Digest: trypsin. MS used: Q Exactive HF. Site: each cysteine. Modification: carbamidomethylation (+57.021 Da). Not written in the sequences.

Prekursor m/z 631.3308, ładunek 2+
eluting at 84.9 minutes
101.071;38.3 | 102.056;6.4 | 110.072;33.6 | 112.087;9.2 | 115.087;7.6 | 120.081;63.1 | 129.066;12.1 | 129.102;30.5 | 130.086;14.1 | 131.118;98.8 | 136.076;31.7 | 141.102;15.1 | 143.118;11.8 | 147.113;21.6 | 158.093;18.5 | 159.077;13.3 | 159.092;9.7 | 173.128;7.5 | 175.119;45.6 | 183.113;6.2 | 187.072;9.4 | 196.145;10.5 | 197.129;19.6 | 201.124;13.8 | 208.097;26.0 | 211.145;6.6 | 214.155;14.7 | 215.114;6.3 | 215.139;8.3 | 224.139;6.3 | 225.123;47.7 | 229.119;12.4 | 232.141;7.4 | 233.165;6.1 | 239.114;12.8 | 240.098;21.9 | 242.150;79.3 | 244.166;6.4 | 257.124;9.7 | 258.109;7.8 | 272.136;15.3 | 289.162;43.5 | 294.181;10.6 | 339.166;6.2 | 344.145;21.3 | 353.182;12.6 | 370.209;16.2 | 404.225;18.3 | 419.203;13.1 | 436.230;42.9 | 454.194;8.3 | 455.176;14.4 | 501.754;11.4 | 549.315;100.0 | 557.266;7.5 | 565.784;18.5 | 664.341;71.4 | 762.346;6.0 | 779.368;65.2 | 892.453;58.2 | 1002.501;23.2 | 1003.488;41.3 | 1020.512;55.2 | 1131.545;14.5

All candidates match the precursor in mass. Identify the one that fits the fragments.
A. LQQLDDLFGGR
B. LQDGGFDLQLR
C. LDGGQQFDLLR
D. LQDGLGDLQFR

Choice A, LQQLDDLFGGR. Series b and y, matched ions: 11 for A, 3 for B, 2 for C and 3 for D.

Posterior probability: 0.99
Labelled peaks: y(5) = 549.32, b(2) = 242.15, y(6) = 664.34, y(7) = 779.37, imm. F = 120.08, y(8) = 892.45, y(9) = 1020.51, b(2)-NH3 = 225.12, y(1) = 175.12, y(3) = 289.16, y(4) = 436.23, y(9)-NH3 = 1003.49, imm. Q = 101.07, y(9)-H2O = 1002.50, internal LDD = 344.15, y(10)-H2O^2 = 565.78, y(1)-NH3 = 158.09, b(3) = 370.21, y(3)-NH3 = 272.14, a(2) = 214.16, y(10)-NH3 = 1131.55, internal LD-CO = 201.12, y(4)-NH3 = 419.20, b(3)-NH3 = 353.18, internal LD = 229.12, y(9)-H2O^2 = 501.75, internal QQ = 257.12, imm. R-NH3 = 112.09, y(2) = 232.14, b(2)-H2O = 224.14, y(2)-NH3 = 215.11, y(7)-NH3 = 762.35